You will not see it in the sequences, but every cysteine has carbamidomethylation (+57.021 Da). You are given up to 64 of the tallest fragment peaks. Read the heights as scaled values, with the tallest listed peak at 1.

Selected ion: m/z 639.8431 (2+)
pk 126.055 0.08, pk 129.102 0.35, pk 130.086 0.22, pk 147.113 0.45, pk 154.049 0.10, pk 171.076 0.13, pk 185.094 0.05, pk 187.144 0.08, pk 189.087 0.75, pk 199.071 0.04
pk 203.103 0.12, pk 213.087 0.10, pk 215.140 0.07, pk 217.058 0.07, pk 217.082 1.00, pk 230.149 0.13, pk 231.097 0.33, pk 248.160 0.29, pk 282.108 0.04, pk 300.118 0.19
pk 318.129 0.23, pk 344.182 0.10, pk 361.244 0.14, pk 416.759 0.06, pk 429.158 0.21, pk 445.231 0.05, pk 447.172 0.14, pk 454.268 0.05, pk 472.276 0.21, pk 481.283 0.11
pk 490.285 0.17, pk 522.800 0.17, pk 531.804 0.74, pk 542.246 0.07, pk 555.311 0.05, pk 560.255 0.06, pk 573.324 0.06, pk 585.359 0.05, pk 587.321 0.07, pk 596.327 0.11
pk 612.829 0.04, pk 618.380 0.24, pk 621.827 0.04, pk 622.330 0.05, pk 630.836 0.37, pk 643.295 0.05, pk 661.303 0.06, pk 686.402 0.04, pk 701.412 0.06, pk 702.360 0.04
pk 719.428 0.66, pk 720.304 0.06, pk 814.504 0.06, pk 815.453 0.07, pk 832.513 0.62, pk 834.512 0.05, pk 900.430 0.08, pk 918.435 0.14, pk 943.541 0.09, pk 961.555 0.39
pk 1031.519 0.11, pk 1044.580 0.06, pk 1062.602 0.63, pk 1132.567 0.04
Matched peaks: y1 147.113; y2 248.160; y3 361.244; y4 490.285; y5 618.380; y6 719.428; y7 832.513; y7^2 416.759; y8 961.555; y8^2 481.283; y9 1062.602; y9^2 531.804; y10^2 596.327; b2 217.082; b3 318.129; b4 447.172; b5 560.255; b6 661.303; b8 918.435; b9 1031.519; b10 1132.567; y1-18 129.102; y1-17 130.086; y2-18 230.149; y4-18 472.276; y6-18 701.412; y7-18 814.504; y8-18 943.541; y9-18^2 522.800; y10-18^2 587.321; b2-18 199.071; b3-18 300.118; b4-18 429.158; b5-18 542.246; b6-18 643.295; b8-18 900.430; a2 189.087; p-18^2 630.836; internal LT-28 187.144; internal ET-28 203.103; internal ET-18 213.087; internal LT 215.140; internal ET 231.097; internal TEL 344.182; internal TELT 445.231
Candidate peptides:
* SETELTKELTK - high
PTMs: none
Molecular formula: C54H95N13O22
Monoisotopic mass: 1277.6715 Da
Precursor error: +0.1 ppm
Cleavages seen: 10 of 10
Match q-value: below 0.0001
From protein: Probable glycine dehydrogenase (decarboxylating) subunit 1 (gcvPA, A0ABN3ZAU8)
Species: Bacillus atrophaeus
Neutral mass: 1277.672 Da

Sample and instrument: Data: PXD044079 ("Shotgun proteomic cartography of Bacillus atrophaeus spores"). In terms of species, the sample is from Bacillus atrophaeus ATCC 9372. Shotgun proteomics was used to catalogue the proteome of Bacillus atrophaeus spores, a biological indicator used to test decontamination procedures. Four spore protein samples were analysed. Experimental condition: strain: ATCC 9372; material: spores; extract: SDS-PAGE single band, trypsin digest. Proteins were digested with trypsin. Acquired on Q Exactive HF.